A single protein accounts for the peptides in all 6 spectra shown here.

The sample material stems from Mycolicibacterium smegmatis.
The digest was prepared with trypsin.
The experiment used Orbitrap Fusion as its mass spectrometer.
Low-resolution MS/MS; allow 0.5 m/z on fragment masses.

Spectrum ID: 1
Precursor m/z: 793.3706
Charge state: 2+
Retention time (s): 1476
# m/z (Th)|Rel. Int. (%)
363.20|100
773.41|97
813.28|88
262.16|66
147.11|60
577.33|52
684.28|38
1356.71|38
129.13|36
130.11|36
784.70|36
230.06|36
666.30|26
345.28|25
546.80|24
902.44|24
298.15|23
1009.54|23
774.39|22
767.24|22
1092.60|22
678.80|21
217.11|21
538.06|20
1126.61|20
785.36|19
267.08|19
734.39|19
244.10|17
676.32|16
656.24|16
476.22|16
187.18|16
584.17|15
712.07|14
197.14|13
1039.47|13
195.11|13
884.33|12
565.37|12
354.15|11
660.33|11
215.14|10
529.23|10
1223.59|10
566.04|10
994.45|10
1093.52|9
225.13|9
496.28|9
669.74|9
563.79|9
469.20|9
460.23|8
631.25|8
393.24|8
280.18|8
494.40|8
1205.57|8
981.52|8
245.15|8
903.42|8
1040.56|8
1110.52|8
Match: TQDDSHEPVTITDK, 99%
Ions assigned: [(129.13, "y1-H2O"), (147.11, "y1"), (230.06, "b2"), (244.10, "y2-H2O"), (262.16, "y2"), (345.28, "b3 or y3-H2O"), (363.20, "y3"), (460.23, "b4"), (476.22, "y4"), (529.23, "b5-H2O"), (563.79, "y10 2+"), (577.33, "y5"), (656.24, "a6"), (666.30, "b6-H2O"), (676.32, "y6"), (678.80, "y12 2+"), (684.28, "b6"), (773.41, "y7"), (774.39, "y7 13C"), (784.70, "precursor-H2O 2+"), (813.28, "b7"), (902.44, "y8"), (903.42, "y8 13C"), (981.52, "a9"), (1009.54, "b9"), (1039.47, "y9"), (1040.56, "y9 13C"), (1110.52, "b10"), (1126.61, "y10"), (1205.57, "b11-H2O"), (1223.59, "b11"), (1356.71, "y12")]

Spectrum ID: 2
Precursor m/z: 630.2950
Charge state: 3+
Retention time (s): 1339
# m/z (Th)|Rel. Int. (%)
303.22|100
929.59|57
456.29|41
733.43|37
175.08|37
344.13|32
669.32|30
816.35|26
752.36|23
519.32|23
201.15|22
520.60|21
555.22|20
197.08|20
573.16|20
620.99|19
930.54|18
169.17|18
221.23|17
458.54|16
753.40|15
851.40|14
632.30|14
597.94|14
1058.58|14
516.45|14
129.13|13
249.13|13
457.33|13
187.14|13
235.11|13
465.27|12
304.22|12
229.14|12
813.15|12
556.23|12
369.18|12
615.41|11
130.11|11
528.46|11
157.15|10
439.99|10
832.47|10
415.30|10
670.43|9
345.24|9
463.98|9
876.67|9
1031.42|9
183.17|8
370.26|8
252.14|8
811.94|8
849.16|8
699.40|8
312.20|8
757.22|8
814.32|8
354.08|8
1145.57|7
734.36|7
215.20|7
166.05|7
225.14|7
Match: M(+15.99)TQDDSHEPVTITDKR, 99%
Ions assigned: [(157.15, "y1-H2O"), (175.08, "y1"), (249.13, "b2"), (303.22, "y2"), (456.29, "y8-H2O 2+"), (465.27, "y8 2+"), (519.32, "y4"), (632.30, "y5"), (699.40, "y12 2+"), (733.43, "y6"), (734.36, "y6 13C"), (757.22, "y13 2+"), (832.47, "y7"), (929.59, "y8"), (930.54, "y8 13C"), (1058.58, "y9")]

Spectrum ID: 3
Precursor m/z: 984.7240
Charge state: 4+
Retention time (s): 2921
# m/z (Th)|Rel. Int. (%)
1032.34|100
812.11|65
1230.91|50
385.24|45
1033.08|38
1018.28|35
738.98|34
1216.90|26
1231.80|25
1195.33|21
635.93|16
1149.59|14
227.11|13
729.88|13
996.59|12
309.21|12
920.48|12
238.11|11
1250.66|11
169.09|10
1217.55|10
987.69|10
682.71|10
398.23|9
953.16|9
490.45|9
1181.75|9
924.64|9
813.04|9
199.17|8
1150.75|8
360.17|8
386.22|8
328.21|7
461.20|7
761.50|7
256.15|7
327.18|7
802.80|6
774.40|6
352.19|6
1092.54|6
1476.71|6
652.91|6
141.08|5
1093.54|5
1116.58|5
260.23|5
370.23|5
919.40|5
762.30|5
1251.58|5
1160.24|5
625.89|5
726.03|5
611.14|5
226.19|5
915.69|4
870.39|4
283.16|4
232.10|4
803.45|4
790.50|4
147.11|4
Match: RIDPETGEVREPAATPQGSAPASAAPETGGDSDEVTELK, 99%
Ions assigned: [(147.11, "y1"), (260.23, "y2"), (385.24, "b3"), (386.22, "b3 13C"), (490.45, "y4"), (625.89, "y12 2+"), (726.03, "b13 2+"), (738.98, "y14 2+"), (761.50, "b14 2+"), (774.40, "y15 2+"), (812.11, "b15 2+"), (920.48, "y8"), (924.64, "b17 2+"), (953.16, "b18 2+"), (987.69, "b19-H2O 2+"), (996.59, "b19 2+"), (1032.34, "b20 2+"), (1092.54, "y10"), (1149.59, "y11"), (1150.75, "y11 13C"), (1195.33, "b24 2+"), (1230.91, "b25 2+"), (1250.66, "y12"), (1251.58, "y12 13C"), (1476.71, "y14")]

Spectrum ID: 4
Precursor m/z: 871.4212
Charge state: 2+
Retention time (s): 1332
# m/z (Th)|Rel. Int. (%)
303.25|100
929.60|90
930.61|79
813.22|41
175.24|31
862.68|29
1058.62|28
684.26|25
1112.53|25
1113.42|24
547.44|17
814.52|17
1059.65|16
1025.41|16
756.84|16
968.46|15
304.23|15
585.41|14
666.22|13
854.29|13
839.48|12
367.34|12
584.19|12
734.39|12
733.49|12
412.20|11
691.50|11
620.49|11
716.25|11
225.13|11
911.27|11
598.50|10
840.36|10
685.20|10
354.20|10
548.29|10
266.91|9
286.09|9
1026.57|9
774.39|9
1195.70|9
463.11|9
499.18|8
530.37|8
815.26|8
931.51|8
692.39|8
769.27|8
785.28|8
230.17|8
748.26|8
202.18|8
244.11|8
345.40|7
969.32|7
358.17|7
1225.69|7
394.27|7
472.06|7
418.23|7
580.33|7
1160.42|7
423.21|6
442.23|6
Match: TQDDSHEPVTITDKR, 99%
Ions assigned: [(175.24, "y1"), (202.18, "a2"), (230.17, "b2"), (303.25, "y2"), (418.23, "y3"), (442.23, "b4-H2O"), (598.50, "y10 2+"), (666.22, "b6-H2O"), (684.26, "b6"), (685.20, "b6 13C"), (733.49, "y6"), (756.84, "y13 2+"), (785.28, "a7"), (813.22, "b7"), (814.52, "y7-H2O"), (862.68, "precursor-H2O 2+"), (929.60, "y8"), (1058.62, "y9"), (1059.65, "y9 13C"), (1195.70, "y10")]

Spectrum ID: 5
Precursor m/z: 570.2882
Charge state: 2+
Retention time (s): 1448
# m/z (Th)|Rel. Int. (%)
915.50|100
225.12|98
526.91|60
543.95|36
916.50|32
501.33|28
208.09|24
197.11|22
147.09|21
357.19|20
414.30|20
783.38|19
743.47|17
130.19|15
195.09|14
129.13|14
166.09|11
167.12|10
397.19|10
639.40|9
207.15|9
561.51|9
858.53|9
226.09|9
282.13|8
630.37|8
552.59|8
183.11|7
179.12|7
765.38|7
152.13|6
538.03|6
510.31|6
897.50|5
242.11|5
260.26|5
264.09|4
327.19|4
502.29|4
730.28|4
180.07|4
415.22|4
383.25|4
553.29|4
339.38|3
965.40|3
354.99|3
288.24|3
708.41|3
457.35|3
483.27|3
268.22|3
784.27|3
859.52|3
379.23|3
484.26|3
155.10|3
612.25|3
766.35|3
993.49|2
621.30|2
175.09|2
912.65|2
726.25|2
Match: SHGDLESGPLK, 99%
Ions assigned: [(129.13, "y1-H2O"), (130.19, "y1-NH3"), (147.09, "y1"), (197.11, "a2"), (207.15, "b2-H2O"), (208.09, "b2-NH3"), (225.12, "b2"), (260.26, "y2"), (264.09, "b3-H2O"), (282.13, "b3"), (357.19, "y3"), (379.23, "b4-H2O"), (397.19, "b4"), (414.30, "y4"), (415.22, "y4 13C"), (483.27, "y5-H2O"), (501.33, "y5"), (502.29, "y5 13C"), (510.31, "b5"), (526.91, "y10 2+"), (561.51, "precursor-H2O 2+"), (621.30, "b6-H2O"), (630.37, "y6"), (639.40, "b6"), (708.41, "b7-H2O"), (726.25, "b7"), (743.47, "y7"), (765.38, "b8-H2O"), (766.35, "b8-H2O 13C"), (783.38, "b8"), (784.27, "b8 13C"), (858.53, "y8"), (859.52, "y8 13C"), (897.50, "y9-H2O"), (915.50, "y9"), (916.50, "y9 13C"), (993.49, "b10")]

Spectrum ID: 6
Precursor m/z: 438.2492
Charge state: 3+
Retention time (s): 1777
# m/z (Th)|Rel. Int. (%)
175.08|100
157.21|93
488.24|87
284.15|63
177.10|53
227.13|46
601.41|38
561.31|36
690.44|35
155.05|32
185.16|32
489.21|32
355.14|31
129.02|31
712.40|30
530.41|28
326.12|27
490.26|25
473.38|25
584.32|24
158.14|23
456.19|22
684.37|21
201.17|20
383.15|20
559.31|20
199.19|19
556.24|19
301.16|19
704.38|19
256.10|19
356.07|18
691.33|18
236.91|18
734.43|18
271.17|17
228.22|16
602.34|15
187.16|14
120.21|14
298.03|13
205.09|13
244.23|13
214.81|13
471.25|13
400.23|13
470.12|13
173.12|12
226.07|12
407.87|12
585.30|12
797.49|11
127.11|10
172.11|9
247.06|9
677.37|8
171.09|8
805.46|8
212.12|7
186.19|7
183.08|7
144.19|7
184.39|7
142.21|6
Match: ALRDQQLIAER, 99%
Ions assigned: [(157.21, "a2 or y1-H2O"), (171.09, "b3 2+"), (175.08, "y1"), (185.16, "b2"), (301.16, "y5 2+"), (456.19, "b4"), (471.25, "y4-NH3"), (488.24, "y4"), (489.21, "y4 13C"), (584.32, "b5"), (585.30, "b5 13C"), (601.41, "y5"), (602.34, "y5 13C"), (712.40, "b6")]

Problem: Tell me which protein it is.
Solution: Protein GrpE (grpE, A0QQC9).

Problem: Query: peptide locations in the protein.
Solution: MTQDDSHEPVTITDKR (1-16), TQDDSHEPVTITDK (2-15), TQDDSHEPVTITDKR (2-16), RIDPETGEVREPAATPQGSAPASAAPETGGDSDEVTELK (17-55), ALRDQQLIAER (72-82), SHGDLESGPLK (103-113).

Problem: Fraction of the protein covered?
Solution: Together they cover 77 out of 216 residues (36%).